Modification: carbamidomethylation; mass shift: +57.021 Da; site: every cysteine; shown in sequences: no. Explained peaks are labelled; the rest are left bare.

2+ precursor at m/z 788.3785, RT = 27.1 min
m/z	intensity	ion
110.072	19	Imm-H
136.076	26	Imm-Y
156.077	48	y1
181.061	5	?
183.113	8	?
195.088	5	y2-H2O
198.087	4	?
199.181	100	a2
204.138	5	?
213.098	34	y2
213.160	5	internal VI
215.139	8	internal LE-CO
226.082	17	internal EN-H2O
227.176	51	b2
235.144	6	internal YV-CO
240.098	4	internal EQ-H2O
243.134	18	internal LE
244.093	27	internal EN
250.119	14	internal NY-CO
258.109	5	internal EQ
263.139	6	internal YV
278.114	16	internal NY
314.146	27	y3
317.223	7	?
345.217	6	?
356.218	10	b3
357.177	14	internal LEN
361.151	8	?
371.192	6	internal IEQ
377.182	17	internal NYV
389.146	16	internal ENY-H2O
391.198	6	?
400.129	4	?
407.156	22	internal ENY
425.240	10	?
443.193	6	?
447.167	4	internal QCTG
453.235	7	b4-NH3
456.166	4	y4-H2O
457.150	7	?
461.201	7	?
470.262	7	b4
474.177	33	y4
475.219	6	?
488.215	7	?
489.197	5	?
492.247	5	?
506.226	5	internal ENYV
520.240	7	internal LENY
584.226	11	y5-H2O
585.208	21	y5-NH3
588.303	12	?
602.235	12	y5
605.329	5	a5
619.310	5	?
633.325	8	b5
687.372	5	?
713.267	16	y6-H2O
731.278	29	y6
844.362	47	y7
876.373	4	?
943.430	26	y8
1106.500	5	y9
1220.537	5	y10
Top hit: LLENYVIEQCTGH [0.99]
Modified residues: only the fixed ones
Monoisotopic mass: 1574.7399 Da
Precursor error: +1.6 ppm
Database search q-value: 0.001
Neutral mass: 1574.742 Da
Specificity: one end was not made by the enzyme

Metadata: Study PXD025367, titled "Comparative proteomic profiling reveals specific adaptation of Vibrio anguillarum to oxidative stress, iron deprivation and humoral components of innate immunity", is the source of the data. The sample: organism: Vibrio anguillarum. Enzyme: trypsin. Measured on Q Exactive (HCD).